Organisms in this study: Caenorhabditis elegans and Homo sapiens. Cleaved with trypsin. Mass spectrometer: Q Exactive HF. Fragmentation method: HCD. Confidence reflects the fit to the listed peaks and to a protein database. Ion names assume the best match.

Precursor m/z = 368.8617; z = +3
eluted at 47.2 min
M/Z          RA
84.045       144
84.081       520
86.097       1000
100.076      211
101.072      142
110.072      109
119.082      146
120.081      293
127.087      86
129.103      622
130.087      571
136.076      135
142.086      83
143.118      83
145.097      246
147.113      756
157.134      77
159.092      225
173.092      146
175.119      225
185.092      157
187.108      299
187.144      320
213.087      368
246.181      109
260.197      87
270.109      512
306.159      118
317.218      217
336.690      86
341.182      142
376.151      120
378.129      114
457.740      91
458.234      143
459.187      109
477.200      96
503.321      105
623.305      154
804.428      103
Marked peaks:
147.113  y1
260.197  y2
317.218  y3
503.321  y4
804.428  y6
173.092  b2
129.103  y1-H2O
130.087  y1-NH3
336.690  y5-NH3++
457.740  y7-H2O++
458.234  y7-NH3++
145.097  a2
84.045  imm. Q-NH3
84.081  imm. K-NH3
86.097  imm. L/I
101.072  imm. Q
159.092  imm. W
Leading candidate: ATQDWK[Carboxymethyl]GLK 75%